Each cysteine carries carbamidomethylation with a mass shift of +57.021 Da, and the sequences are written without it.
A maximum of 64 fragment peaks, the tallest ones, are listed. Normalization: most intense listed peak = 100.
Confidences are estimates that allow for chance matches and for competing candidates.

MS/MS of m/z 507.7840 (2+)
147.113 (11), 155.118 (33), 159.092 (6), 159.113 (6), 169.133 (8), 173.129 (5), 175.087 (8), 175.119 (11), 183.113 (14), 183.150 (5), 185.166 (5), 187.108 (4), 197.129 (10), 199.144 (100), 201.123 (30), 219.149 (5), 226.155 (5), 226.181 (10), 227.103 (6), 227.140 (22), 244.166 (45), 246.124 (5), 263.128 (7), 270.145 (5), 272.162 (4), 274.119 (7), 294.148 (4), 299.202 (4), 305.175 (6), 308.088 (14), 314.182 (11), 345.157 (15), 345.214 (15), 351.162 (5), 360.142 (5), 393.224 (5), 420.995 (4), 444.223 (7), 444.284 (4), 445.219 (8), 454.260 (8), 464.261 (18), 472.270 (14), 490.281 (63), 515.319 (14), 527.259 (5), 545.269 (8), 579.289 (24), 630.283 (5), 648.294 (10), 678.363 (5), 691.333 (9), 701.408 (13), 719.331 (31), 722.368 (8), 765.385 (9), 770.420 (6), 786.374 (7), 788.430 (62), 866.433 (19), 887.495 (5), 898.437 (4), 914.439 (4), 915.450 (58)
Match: (+26)-TVSWAVTPK
Confidence: 75%
Other candidates: other (prob. 25%)
Observed mass: 1013.553 Da
Annotated peaks: y(1) = 147.113 | immonium W = 159.092 | a(2) = 199.144 | y(2)-H2O = 226.155 | b(2) = 227.140 | y(2) = 244.166 | int AVT = 272.162 | int SWA = 345.157 | y(3) = 345.214 | int VSWA = 444.223 | y(4) = 444.284 | y(5) = 515.319 | y(6) = 701.408 | y(7)-H2O = 770.420 | y(7) = 788.430 | y(8) = 887.495

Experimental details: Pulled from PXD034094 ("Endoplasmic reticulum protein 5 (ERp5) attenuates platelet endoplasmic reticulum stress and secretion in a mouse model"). Sample species: Mus musculus. Sample conditions: genotype: wild type; material: platelet releasate; treatment: thrombin 0.5 U/ml; time: 5 min; sex: male. Proteolysis: trypsin. MS2 spectra: HCD, acquired on Q Exactive HF.